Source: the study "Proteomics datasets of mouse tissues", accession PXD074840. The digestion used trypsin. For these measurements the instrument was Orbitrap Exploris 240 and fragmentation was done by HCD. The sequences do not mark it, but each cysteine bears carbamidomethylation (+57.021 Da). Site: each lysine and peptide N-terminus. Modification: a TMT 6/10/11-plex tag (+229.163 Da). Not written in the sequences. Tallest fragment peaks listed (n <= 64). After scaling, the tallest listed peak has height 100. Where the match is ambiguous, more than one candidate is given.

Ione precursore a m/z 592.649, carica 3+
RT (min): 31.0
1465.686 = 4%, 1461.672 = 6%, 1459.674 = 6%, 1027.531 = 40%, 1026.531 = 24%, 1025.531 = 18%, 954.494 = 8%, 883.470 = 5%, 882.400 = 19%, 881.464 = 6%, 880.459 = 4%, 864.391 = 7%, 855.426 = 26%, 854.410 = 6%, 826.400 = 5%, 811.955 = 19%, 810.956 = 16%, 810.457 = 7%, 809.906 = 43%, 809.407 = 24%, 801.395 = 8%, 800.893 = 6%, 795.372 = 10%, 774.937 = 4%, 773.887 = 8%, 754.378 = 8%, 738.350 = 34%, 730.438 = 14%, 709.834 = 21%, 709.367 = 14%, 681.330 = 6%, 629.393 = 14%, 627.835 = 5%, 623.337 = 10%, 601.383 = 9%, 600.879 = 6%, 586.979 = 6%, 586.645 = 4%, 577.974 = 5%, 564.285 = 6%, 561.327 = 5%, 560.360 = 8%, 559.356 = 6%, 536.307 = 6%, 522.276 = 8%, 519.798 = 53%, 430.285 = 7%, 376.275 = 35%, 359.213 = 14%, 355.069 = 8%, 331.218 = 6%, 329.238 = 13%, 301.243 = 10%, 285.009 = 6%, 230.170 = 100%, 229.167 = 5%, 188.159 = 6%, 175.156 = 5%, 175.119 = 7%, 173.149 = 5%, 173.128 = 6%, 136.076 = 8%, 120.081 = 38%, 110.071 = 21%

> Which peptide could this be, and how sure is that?
EYTDGSFTNRK
Estimated confidence: 99%

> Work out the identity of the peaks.
230.170: cleaved tag, 519.798: y7 2+, 120.081: immonium F, 376.275: y1, 738.350: b4, 882.400: b6, 359.213: b1, 709.367: y10 2+, 629.393: y3-NH3, 730.438: y4-NH3, 795.372: b5, 136.076: immonium Y, 522.276: b2, 864.391: b6-H2O, 586.979: parent-NH3 3+, 854.410: a6, 331.218: a1, 627.835: y9 2+, 586.645: parent-H2O 3+